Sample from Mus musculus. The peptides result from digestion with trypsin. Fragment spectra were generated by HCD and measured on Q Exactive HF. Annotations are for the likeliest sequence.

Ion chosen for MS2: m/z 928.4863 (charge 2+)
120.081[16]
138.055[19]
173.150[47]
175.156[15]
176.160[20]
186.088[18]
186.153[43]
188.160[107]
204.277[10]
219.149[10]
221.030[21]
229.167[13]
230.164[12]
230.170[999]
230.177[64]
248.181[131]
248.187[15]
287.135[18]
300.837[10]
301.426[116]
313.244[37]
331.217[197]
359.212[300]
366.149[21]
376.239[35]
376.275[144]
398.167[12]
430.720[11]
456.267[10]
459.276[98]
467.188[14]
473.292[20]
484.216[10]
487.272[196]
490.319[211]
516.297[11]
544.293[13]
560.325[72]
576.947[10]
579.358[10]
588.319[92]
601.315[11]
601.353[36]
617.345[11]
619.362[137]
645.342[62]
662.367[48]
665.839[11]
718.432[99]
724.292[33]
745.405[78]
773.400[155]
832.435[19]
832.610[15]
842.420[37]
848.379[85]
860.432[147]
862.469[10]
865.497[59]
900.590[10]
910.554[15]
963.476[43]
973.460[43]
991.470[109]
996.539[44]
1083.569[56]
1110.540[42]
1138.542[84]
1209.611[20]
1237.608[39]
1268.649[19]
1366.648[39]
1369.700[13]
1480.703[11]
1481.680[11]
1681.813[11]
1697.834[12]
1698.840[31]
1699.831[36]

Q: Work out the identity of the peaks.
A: 376.275 y1; 490.319 y2; 619.362 y3; 718.432 y4; 865.497 y5; 996.539 y6; 1083.569 y7; 1268.649 y9; 1369.700 y10; 359.212 b1; 487.272 b2; 588.319 b3; 645.342 b4; 773.400 b5; 860.432 b6; 991.470 b7; 1138.542 b8; 1237.608 b9; 1366.648 b10; 1480.703 b11; 473.292 y2-NH3; 601.353 y3-H2O; 842.420 b6-H2O; 973.460 b7-H2O; 331.217 a1; 459.276 a2; 560.325 a3; 617.345 a4; 745.405 a5; 832.435 a6; 963.476 a7; 1110.540 a8; 1209.611 a9; 186.088 int GQ; 287.135 int QTG; 366.149 int SMF; 120.081 Imm-F; 230.170 whole tag

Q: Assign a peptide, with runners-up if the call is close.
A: {"[+229.1629]-EQTGQSMFVENK[+229.1629]": "99%"}

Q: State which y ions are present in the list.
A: y1, y2, y3, y4, y5, y6, y7, y9 and y10.

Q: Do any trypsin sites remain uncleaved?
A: None present.

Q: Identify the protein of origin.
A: G-protein coupled receptor family C group 5 member C (Gprc5c, Q8K3J9), residues 329 to 340.

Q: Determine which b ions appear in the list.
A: b1, b2, b3, b4, b5, b6, b7, b8, b9, b10 and b11.